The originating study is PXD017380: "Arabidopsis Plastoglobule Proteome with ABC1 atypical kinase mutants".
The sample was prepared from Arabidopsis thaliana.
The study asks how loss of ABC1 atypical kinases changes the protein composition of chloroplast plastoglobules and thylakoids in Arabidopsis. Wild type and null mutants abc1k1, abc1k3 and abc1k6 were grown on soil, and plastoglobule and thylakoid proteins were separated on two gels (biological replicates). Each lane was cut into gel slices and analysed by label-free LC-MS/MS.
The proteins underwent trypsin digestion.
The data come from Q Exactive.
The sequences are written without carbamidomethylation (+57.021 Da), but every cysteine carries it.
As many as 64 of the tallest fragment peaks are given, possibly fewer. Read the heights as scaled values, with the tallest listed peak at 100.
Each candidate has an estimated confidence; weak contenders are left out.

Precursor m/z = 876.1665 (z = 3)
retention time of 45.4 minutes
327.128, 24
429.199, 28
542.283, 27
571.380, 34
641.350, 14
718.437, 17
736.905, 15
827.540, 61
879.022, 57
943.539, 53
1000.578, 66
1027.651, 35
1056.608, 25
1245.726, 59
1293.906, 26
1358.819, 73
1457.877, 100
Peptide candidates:
1) GLESQIIEADIVLW[Dioxidation]TVGAKPLLTK, probability 40%
Annotated peaks:
| m/z | ion |
|---|---|
| 1457.877 | y13 |
| 1358.819 | y12 |
| 827.540 | y8 |
| 1245.726 | y11 |
| 879.022 | y16++ |
| 943.539 | y17++ |
| 1027.651 | y10 |
| 571.380 | y5 |
| 429.199 | int. IEAD |
| 1056.608 | y19++ |